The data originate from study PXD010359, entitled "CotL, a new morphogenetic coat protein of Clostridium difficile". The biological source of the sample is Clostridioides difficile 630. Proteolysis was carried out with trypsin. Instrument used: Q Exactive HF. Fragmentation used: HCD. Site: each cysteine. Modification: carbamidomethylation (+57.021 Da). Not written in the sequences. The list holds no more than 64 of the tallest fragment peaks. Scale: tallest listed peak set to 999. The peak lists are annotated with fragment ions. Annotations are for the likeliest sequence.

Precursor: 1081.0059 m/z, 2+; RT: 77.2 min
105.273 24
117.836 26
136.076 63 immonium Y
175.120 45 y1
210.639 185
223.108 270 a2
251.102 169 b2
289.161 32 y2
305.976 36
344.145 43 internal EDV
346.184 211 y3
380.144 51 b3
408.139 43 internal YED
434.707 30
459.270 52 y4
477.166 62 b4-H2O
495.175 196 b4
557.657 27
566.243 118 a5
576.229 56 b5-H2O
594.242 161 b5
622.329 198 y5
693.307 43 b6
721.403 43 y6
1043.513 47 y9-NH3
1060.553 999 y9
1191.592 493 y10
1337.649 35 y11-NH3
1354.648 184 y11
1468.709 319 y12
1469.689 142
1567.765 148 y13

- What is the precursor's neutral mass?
  2159.997 Da, i.e. (m/z − 1.00728) × 2.

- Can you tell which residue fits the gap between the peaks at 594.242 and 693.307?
  The gap amounts to 99.065; the matching residue is valine (V) at residue mass 99.068.

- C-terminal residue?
  The residue is arginine (R).

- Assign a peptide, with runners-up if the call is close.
  SYEDVVNYMPNQVYIGNR
Reliability: near certain, 99%

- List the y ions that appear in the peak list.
  y1, y2, y3, y4, y5, y6, y9, y10, y11, y12 and y13.

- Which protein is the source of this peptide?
  Glycine reductase complex component C subunit beta (Protein PC beta) (grdC, Q185M4), residues 49 to 66.

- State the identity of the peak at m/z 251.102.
  m/z: 251.102 | Ion: b2 | Description: the first 2 residues (SY), charge 1+

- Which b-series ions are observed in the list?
  b2, b3, b4, b5 and b6.